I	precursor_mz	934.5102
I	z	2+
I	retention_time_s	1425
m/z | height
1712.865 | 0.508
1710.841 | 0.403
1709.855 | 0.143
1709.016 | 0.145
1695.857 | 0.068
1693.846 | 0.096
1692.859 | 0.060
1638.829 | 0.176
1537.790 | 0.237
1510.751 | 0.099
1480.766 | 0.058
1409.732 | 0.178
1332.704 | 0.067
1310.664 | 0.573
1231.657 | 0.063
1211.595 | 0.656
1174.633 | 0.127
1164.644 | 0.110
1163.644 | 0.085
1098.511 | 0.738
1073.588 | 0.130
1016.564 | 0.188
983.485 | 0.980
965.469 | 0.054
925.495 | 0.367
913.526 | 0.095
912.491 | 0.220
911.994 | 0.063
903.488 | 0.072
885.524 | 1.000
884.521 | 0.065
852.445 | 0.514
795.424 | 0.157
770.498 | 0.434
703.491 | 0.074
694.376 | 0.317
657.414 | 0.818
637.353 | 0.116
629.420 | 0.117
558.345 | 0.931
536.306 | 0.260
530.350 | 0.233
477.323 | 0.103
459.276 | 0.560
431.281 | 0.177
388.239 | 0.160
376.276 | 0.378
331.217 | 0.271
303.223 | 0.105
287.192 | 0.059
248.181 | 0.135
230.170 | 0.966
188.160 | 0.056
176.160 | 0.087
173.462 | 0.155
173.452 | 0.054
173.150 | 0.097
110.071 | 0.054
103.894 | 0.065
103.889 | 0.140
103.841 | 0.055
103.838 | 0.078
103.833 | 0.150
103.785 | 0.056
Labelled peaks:
mz,ion
230.170,cleaved tag
303.223,a1
331.217,b1
376.276,y1
388.239,b2
431.281,a3
459.276,b3
530.350,a4
536.306,y2
558.345,b4
629.420,a5
637.353,y3
657.414,b5
694.376,y4
770.498,b6
795.424,y5
852.445,y6
885.524,b7
925.495,precursor-H2O²⁺
965.469,y7-H2O
983.485,y7
1016.564,b8
1073.588,b9
1098.511,y8
1174.633,b10
1211.595,y9
1231.657,b11
1310.664,y10
1332.704,b12
1409.732,y11
1480.766,y12
1537.790,y13
Proposed sequence: [TMT6plex]-TGAVVIDMGTGTC[Carbamidomethyl]K[TMT6plex]
Certainty: 0.99
Other contenders: nothing close
Theoretical neutral mass: 1866.9949 Da; Error: +5.9 ppm; Bonds covered: 13 of 13; Residues whose order the peaks leave open: none

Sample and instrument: The sample analysed here came from Homo sapiens. The proteins underwent trypsin digestion. For these measurements the instrument was Orbitrap Fusion and fragmentation was done by HCD.